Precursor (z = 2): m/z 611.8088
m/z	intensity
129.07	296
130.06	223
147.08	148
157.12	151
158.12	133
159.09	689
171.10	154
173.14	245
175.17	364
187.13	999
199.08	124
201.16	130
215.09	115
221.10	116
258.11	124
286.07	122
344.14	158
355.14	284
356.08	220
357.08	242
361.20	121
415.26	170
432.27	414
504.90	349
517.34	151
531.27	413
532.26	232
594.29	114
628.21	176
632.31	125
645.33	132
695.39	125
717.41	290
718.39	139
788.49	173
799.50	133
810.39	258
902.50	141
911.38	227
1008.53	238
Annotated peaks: 147.08 y1, 594.29 y4, 695.39 y5, 810.39 y6, 911.38 y7, 1008.53 y8, 504.90 y8^2, 215.09 b2, 129.07 y1-H2O, 187.13 a2, 159.09 immonium W
Candidates, best first:
  TLPTDTNWFK	confident
Molecular formula: C57H83N13O17 | Precursor error: +0.0 ppm | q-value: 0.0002

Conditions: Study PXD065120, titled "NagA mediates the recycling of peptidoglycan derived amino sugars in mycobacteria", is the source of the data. The sample originates from Mycolicibacterium smegmatis. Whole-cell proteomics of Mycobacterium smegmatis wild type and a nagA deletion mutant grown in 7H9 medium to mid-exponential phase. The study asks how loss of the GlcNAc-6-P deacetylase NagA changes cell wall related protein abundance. The sample: material: whole cells; medium: Middlebrook 7H9; time: mid-exponential phase (OD600 0.8); genotype: nagA deletion mutant. The proteins were cleaved with trypsin. Source instrument: Orbitrap Fusion. The fragment scans are low resolution (about ±0.5 m/z).